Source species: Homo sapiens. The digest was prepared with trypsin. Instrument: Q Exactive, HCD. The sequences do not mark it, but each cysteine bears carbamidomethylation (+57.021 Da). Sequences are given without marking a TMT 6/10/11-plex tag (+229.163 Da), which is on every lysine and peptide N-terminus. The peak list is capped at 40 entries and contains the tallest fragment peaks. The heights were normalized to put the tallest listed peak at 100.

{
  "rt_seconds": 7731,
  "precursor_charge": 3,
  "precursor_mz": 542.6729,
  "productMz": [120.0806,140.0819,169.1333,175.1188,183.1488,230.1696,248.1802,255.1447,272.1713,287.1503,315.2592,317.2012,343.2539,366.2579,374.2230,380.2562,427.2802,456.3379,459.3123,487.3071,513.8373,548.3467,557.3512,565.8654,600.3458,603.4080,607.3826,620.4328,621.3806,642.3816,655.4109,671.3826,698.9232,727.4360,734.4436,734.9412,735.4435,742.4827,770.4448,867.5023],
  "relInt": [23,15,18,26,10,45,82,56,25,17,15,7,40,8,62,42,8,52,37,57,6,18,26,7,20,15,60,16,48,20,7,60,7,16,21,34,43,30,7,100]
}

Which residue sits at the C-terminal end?
Residue: arginine (R).

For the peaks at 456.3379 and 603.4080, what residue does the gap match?
The gap comes to 147.0701. The residue that fits is phenylalanine (F), residue mass 147.0684.

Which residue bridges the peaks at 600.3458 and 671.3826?
The peaks are 71.0368 apart, matching alanine (A) with residue mass 71.0371.

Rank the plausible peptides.
ILFRPVASQLPR
Confidence: 99%

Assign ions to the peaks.
120.0806,imm F
175.1188,y1
230.1696,intact tag
255.1447,y2-NH3
272.1713,y2
315.2592,a1
343.2539,b1
380.2562,b4++
456.3379,b2
513.8373,b7++
548.3467,b8-H2O++
557.3512,b8++
600.3458,y5
603.4080,b3
621.3806,b9++
642.3816,y11++
671.3826,y6
742.4827,b4-NH3
770.4448,y7
867.5023,y8

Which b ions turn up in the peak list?
b1, b2, b3, b4, b7, b8 and b9.

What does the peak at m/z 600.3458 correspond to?
The ion observed at m/z 600.3458 is y5. It represents the last 5 residues (SQLPR), charge 1+.

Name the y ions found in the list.
y1, y2, y5, y6, y7, y8 and y11.

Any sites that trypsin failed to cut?
None were missed.